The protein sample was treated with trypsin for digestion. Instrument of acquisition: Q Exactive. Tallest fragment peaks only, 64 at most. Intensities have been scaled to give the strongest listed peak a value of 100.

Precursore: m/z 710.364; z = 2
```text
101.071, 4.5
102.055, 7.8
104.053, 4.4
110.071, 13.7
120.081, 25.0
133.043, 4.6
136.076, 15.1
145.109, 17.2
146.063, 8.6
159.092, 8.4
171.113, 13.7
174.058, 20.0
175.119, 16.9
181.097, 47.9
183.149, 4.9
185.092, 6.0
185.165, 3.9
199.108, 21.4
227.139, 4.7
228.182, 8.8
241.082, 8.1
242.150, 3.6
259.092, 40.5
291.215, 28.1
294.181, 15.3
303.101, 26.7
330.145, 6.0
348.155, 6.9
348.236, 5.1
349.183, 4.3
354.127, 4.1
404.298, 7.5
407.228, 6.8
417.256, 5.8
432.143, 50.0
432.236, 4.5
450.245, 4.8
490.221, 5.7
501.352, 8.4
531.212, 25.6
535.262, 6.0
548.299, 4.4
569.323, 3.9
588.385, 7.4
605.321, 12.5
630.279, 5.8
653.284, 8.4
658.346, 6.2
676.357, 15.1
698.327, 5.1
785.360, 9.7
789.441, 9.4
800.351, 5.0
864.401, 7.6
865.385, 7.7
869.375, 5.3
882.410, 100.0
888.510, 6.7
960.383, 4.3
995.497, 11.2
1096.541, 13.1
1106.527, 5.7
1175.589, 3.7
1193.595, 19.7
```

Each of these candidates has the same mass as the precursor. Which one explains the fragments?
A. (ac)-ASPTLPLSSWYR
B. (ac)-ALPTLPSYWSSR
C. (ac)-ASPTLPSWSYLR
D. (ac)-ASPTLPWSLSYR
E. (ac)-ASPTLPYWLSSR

(B)

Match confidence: 0.99
Fragment matches: 175.119 [y1 +R]; 349.183 [y3 +SS]; 535.262 [y4 +W]; 698.327 [y5 +Y]; 785.360 [y6 +S]; 882.410 [y7 +P]; 995.497 [y8 +L]; 1096.541 [y9 +T]; 1193.595 [y10 +P]; 227.139 [b2 +(ac)-AL]; 864.401 [y7-H2O]; 865.385 [y7-NH3]; 1175.589 [y10-H2O]; 407.228 [b4-H2O]; 330.145 [int. PSY-H2O]; 348.155 [int. PSY]; 136.076 [immonium Y]; 159.092 [immonium W]